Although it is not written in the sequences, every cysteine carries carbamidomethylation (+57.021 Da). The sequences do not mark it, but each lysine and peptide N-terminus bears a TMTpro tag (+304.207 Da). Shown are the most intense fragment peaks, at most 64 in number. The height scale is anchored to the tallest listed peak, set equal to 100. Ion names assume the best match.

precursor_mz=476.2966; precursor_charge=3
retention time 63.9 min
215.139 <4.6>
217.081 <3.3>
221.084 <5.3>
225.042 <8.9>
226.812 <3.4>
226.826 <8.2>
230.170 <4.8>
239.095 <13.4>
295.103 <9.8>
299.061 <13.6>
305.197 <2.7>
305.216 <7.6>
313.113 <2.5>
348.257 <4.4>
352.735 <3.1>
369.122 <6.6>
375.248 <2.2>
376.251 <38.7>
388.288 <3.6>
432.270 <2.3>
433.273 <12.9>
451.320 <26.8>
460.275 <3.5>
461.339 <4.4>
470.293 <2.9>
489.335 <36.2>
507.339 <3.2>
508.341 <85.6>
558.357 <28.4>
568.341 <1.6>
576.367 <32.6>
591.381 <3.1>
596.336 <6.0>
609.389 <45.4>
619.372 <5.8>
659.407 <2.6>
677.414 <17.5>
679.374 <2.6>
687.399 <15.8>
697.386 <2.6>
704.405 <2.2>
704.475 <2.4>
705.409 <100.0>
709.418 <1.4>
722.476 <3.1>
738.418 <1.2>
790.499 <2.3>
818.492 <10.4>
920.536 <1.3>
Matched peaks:
451.320 → y1
508.341 → y2
609.389 → y3
305.197 → y3²⁺
722.476 → y4
376.251 → b1
489.335 → b2
576.367 → b3
705.409 → b4
818.492 → b5
591.381 → y3-H2O
352.735 → y4-H2O²⁺
920.536 → y6-H2O
558.357 → b3-H2O
687.399 → b4-H2O
348.257 → a1
461.339 → a2
677.414 → a4
790.499 → a5
470.293 → prec-H2O³⁺
215.139 → internal-LT
217.081 → internal-SE
305.216 → intact tag
Assignment: AISELTGK, near certain
Error: -0.6 ppm
Matched intensity: 78%
From protein: General secretion pathway protein D (gspD, Q6MMM9)
Location: 118-125
Taxon: Bdellovibrio bacteriovorus
Precursor neutral mass: 1425.868 Da
Residues whose order the peaks leave open: none

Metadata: Organism: Bdellovibrio bacteriovorus HD100. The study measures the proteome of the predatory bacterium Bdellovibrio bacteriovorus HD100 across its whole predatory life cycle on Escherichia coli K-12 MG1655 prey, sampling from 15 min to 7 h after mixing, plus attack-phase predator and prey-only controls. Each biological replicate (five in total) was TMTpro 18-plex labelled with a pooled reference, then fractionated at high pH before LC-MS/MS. Experimental condition: strain: HD100 and K-12 MG1655; material: cell pellet; genotype: wild type; medium: Ca/HEPES buffer. Digestion: trypsin. The instrument in this experiment was Orbitrap Fusion Lumos.